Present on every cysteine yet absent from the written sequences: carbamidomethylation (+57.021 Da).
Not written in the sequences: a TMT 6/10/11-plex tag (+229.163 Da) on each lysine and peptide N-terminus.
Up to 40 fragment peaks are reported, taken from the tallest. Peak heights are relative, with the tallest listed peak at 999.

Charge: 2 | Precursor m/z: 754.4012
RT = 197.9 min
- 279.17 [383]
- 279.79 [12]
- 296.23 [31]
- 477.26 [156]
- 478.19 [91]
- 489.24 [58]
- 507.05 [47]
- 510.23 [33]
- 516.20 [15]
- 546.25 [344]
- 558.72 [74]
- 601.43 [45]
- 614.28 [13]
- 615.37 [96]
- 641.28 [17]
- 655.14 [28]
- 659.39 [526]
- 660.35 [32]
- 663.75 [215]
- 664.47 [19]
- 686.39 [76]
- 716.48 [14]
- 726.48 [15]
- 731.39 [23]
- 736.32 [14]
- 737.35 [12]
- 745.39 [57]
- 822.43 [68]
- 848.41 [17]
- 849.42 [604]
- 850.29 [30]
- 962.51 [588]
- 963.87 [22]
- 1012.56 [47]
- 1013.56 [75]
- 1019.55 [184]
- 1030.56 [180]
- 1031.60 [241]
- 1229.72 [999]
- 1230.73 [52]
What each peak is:
ion	m/z
y2 +PY	279.17
y4 +PL	489.24
y5 +G	546.25
y6 +L	659.39
y7 +Y	822.43
b4	615.37
b5 +A	686.39
b6 +Y	849.42
b7 +L	962.51
b8 +G	1019.55
b10 +PL	1229.72
parent-H2O++	745.39
y6 M+1	660.35
b6 M+1	850.29
b10 M+1	1230.73
Candidates, best first:
1. AEQGAYLGPLPY (99%)
Mods: only the fixed ones
Theoretical neutral mass: 1506.7921 Da
Precursor error: -2.8 ppm
Share of listed intensity explained: 74%
Backbone bonds with an ion: 6 of 11
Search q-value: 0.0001
Order not shown by the fragments: A1-G4, P9-L10, P11-Y12

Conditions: The biological source of the sample is Rattus norvegicus. Experimental condition: strain: Han Wistar (RjHan:WI); time: 12 weeks on diet; diet: CDAA and CSAA animals mixed in one TMT plex. Digestion was done with trypsin. Fragmentation by CID; spectra measured on Orbitrap Fusion Lumos. Expect fragment mass errors of up to 0.5 m/z.